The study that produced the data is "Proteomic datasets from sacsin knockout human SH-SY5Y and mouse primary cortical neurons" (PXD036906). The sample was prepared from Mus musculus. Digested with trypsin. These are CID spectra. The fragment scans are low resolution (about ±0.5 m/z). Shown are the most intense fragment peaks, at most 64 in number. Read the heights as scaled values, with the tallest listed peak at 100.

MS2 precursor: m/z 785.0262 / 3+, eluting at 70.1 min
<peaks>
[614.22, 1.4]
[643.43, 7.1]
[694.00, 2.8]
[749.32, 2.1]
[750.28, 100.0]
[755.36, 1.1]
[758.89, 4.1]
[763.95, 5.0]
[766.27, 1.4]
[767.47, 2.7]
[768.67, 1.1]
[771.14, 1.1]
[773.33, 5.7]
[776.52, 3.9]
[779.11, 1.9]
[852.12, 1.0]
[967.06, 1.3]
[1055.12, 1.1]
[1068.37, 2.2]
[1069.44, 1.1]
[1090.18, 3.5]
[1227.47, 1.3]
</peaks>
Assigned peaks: y_9 (1068.37), b_9^2 (643.43), b_10^2 (694.00), b_17^2 (1090.18), y_9 13C (1069.44)
Candidate peptides:
1. (+229.16)-EYFNSSTNLTDSC(+57.02)MDLAR (0.60)
Observed mass: 2352.057 Da